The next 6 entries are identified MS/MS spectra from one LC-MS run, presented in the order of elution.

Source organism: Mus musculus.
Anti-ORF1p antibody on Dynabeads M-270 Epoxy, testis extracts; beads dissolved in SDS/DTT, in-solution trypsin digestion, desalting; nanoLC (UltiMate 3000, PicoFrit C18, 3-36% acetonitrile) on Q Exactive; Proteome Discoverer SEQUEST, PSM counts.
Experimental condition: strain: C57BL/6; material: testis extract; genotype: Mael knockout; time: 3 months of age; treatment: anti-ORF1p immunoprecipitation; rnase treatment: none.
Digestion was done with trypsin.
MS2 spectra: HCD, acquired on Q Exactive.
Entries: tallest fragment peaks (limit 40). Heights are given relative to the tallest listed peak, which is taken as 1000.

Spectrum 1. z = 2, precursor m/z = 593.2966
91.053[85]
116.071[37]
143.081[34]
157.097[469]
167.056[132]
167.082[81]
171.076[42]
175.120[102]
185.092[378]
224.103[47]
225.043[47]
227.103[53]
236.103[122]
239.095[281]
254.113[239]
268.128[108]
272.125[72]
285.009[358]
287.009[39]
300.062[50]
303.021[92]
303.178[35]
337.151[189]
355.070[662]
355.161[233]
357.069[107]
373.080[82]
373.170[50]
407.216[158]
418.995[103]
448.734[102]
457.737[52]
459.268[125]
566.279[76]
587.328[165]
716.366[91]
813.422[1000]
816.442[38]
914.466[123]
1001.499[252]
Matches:
1. SPSTPEQGVQR (prob. 99%)
Mods: none | Protein match: Protein Aster-B (Gramd1b, Q80TI0) | Stretches of unproven order: S1-P2, G8-V9
Fragment matches:
m/z 157.097: a2
m/z 167.082: b2-H2O
m/z 175.120: y1
m/z 185.092: b2
m/z 227.103: int(PE)
m/z 254.113: b3-H2O
m/z 272.125: b3
m/z 303.178: y2
m/z 355.161: b4-H2O
m/z 373.170: b4
m/z 407.216: y7(2+)
m/z 448.734: y8-H2O(2+)
m/z 457.737: y8(2+)
m/z 459.268: y4
m/z 587.328: y5
m/z 716.366: y6
m/z 813.422: y7
m/z 914.466: y8
m/z 1001.499: y9

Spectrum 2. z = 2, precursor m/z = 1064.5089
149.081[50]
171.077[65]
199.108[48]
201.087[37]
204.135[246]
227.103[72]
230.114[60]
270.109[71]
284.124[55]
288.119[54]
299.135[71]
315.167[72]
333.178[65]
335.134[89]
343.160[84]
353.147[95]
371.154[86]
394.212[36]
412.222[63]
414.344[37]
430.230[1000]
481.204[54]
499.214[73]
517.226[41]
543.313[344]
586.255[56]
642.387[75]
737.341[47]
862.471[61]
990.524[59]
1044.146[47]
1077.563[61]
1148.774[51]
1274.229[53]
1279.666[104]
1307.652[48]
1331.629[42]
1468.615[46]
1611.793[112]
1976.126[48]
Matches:
1. EASTQSSSATTSQGYVLPEGK (prob. 99%)
Mods: none | Protein match: Deleted in azoospermia-like (Dazl, Q64368) | Stretches of unproven order: E1-A2, T4-Q5, S6-A9, G14-Y15, G20-K21
Fragment matches:
m/z 199.108: int(PE-CO)
m/z 201.087: b2
m/z 204.135: y2
m/z 227.103: int(PE)
m/z 230.114: int(TQ)
m/z 270.109: b3-H2O
m/z 284.124: int(PEG)
m/z 288.119: b3
m/z 315.167: y3-H2O
m/z 333.178: y3
m/z 371.154: b4-H2O
m/z 412.222: y4-H2O
m/z 430.230: y4
m/z 499.214: b5-H2O
m/z 517.226: b5
m/z 543.313: y5
m/z 586.255: b6-H2O
m/z 642.387: y6
m/z 862.471: y8
m/z 990.524: y9
m/z 1077.563: y10
m/z 1279.666: y12
m/z 1468.615: b15-H2O
m/z 1611.793: y16

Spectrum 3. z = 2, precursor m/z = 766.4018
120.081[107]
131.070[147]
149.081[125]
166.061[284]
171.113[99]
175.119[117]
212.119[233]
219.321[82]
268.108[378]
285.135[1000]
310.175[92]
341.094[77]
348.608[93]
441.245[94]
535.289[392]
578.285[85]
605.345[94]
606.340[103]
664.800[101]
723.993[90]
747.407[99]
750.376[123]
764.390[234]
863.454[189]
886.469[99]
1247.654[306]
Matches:
1. FHPTSVLSQPQYK (prob. 90%)
Mods: none | Protein match: 3'-5' RNA helicase YTHDC2 (Ythdc2, B2RR83) | Stretches of unproven order: F1-H2, P3-V6, S8-Q9, P10-Q11, Y12-K13
Fragment matches:
m/z 120.081: imm F
m/z 285.135: b2
m/z 310.175: y2
m/z 535.289: y4
m/z 750.376: y6
m/z 863.454: y7
m/z 1247.654: y11

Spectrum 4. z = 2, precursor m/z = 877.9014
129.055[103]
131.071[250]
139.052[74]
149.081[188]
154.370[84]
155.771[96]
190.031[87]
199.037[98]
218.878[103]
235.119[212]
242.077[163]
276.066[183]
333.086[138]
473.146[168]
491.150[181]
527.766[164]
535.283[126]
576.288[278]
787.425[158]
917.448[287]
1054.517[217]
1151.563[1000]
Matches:
1. DC[Carbamidomethyl]GASLPHMAQEVSPR (prob. 90%)
Mods: carbamidomethylation on C2 | Stretches of unproven order: D1-C2, A4-S5, M9-R16
Fragment matches:
m/z 235.119: int(PH)
m/z 276.066: b2
m/z 333.086: b3
m/z 473.146: b5-H2O
m/z 491.150: b5
m/z 527.766: y9(2+)
m/z 576.288: y10(2+)
m/z 917.448: y8
m/z 1054.517: y9
m/z 1151.563: y10

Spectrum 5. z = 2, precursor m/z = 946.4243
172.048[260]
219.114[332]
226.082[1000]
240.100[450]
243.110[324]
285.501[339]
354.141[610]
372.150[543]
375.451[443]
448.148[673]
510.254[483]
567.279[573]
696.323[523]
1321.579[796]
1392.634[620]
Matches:
1. ENQQAFESYVEGSFEK (prob. 90%)
Mods: none | Protein match: UDP-N-acetylglucosamine transferase subunit ALG13 (Alg13, Q9D8C3) | Stretches of unproven order: E1-Q3, F6-V10, S13-K16
Fragment matches:
m/z 219.114: int(AF)
m/z 226.082: b2-H2O
m/z 243.110: int(NQ)
m/z 354.141: b3-H2O
m/z 372.150: b3
m/z 510.254: y4
m/z 567.279: y5
m/z 696.323: y6
m/z 1321.579: y11
m/z 1392.634: y12

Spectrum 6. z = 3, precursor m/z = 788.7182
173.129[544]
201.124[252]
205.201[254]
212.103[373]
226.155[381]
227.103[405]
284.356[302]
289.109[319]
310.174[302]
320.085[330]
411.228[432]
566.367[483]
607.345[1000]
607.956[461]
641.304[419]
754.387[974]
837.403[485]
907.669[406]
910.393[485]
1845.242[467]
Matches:
1. GDHLFALLSSETQQDDPVTYK (prob. 90%)
Mods: none | Protein match: Putative helicase MOV-10 (Mov10, P23249) | Stretches of unproven order: G1-L4, F5-A6, L8-Q14, P17-V18, Y20-K21
Fragment matches:
m/z 173.129: int(LS-CO)
m/z 201.124: int(LS)
m/z 212.103: b4(2+)
m/z 310.174: y2
m/z 411.228: y3
m/z 607.345: y5
m/z 641.304: b6
m/z 754.387: b7
m/z 837.403: y7